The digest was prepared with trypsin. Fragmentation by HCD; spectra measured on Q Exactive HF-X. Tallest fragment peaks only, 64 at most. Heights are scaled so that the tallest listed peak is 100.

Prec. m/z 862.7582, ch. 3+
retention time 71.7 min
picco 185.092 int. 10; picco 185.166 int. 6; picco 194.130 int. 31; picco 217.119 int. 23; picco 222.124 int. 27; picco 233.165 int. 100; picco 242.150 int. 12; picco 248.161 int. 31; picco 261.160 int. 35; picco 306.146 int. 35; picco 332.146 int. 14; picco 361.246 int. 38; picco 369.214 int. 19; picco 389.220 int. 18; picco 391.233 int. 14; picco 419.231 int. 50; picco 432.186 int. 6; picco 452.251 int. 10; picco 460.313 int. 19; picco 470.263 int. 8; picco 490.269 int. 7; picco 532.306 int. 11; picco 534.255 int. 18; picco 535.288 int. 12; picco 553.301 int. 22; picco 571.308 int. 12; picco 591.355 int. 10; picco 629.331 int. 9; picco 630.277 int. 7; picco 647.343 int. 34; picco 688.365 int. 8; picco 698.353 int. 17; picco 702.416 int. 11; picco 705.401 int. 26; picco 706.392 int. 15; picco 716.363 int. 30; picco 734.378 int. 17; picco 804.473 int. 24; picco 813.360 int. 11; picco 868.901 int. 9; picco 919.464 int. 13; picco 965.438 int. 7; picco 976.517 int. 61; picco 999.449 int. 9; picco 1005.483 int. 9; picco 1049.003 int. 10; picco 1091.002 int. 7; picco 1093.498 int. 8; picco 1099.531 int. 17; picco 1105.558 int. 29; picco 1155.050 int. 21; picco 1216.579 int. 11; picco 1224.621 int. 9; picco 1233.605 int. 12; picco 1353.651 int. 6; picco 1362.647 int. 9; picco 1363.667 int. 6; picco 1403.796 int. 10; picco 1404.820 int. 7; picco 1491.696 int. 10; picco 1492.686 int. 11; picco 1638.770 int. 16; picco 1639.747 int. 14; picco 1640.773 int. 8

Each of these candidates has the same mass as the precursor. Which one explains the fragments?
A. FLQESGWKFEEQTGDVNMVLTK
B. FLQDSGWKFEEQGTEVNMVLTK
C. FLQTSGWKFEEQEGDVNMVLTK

Pick C, FLQTSGWKFEEQEGDVNMVLTK. Matched b and y ion counts: 10 for A, 9 for B and 20 for C.

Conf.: 99%
Ions assigned: y_2 (248.161) | y_3 (361.246) | y_4 (460.313) | y_5 (591.355) | y_6 (705.401) | y_7 (804.473) | y_9 (976.517) | y_10 (1105.558) | y_11 (1233.605) | y_12 (1362.647) | y_13 (1491.696) | y_14 (1638.770) | y_17++ (1005.483) | y_18++ (1049.003) | y_19++ (1099.531) | b_2 (261.160) | b_3 (389.220) | b_4 (490.269) | b_10 (1224.621) | b_11 (1353.651) | y_6-NH3 (688.365) | y_11-NH3 (1216.579) | y_19-NH3++ (1091.002) | y_20-NH3++ (1155.050) | a_2 (233.165) | internal LQ (242.150) | internal TSGW (432.186) | internal KFEE (534.255)